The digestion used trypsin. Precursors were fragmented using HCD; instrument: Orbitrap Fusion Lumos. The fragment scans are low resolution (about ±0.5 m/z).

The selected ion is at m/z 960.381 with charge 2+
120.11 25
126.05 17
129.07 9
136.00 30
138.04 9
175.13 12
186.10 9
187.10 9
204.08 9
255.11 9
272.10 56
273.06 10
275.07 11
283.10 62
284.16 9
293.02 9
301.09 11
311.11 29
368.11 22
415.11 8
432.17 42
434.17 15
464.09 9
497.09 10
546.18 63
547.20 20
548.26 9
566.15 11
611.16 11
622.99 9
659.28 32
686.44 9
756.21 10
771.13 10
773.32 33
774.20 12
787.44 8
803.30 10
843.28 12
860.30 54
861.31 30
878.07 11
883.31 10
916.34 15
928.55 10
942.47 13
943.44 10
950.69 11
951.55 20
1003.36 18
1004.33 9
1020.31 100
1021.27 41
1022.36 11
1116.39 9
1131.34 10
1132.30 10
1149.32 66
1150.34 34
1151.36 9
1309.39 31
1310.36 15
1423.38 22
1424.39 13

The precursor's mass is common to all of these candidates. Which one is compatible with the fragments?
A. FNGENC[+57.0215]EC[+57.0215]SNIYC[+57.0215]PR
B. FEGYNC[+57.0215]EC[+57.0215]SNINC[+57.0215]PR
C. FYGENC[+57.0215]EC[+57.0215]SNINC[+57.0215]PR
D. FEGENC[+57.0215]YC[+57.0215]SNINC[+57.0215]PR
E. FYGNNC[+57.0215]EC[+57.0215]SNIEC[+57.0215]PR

Which one? C, FYGENC[+57.0215]EC[+57.0215]SNINC[+57.0215]PR. Matching b and y ions: 3 for A, 14 for B, 16 for C, 8 for D and 7 for E.

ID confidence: 99%
Ion assignments: 136.00 = imm(Y), 175.13 = y1, 255.11 = y2-NH3, 272.10 = y2, 283.10 = a2, 293.02 = b2-H2O, 311.11 = b2, 368.11 = b3, 415.11 = y3-NH3, 432.17 = y3, 497.09 = b4, 546.18 = y4, 547.20 = y4 iso1, 611.16 = b5, 659.28 = y5, 756.21 = y6-NH3, 771.13 = b6, 773.32 = y6, 774.20 = y6 iso1, 843.28 = y7-NH3, 860.30 = y7, 861.31 = y7 iso1, 883.31 = b7-NH3, 951.55 = prec-H2O 2+, 1003.36 = y8-NH3, 1004.33 = y8-NH3 iso1, 1020.31 = y8, 1021.27 = y8 iso1, 1149.32 = y9, 1150.34 = y9 iso1, 1309.39 = y10, 1310.36 = y10 iso1, 1423.38 = y11, 1424.39 = y11 iso1